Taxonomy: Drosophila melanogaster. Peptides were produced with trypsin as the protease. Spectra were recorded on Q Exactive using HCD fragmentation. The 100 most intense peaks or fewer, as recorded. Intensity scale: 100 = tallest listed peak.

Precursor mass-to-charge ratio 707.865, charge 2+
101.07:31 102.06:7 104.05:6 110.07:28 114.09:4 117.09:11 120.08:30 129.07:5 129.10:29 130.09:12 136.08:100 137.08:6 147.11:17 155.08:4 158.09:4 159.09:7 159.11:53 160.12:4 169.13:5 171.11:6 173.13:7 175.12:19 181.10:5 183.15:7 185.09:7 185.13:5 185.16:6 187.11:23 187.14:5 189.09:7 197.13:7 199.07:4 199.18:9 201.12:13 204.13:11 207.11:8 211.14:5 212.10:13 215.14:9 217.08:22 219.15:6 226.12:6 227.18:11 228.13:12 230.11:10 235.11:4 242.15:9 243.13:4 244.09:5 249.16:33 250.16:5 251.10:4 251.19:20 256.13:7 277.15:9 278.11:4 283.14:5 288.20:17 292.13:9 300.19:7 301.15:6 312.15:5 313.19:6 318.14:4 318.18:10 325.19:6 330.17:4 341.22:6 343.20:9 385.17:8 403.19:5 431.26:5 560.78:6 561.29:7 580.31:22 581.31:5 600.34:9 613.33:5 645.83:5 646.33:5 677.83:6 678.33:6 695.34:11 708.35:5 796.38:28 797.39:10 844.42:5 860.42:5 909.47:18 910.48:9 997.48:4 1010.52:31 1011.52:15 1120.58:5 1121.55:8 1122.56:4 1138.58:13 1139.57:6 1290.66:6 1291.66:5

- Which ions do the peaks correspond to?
  175.12 y1
288.20 y2
580.31 y4
695.34 y5
796.38 y6
909.47 y7
1010.52 y8
1138.58 y9
277.15 b2
158.09 y1-17
1121.55 y9-17
560.78 y9-18^2
249.16 a2
312.15 internal-LTD-18
325.19 internal-QTL-18
330.17 internal-LTD
343.20 internal-QTL
101.07 Imm-Q
102.06 Imm-E
136.08 Imm-Y
137.08 Imm-Y M+1
250.16 a2 M+1
561.29 y9-18^2 M+1
581.31 y4 M+1
797.39 y6 M+1
910.48 y7 M+1
1011.52 y8 M+1
1122.56 y9-17 M+1
1139.57 y9 M+1

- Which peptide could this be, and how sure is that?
  LYQTLTDYEIR
Confidence: 0.99

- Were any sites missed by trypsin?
  No site was missed.

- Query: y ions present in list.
  y1, y2, y4, y5, y6, y7, y8 and y9.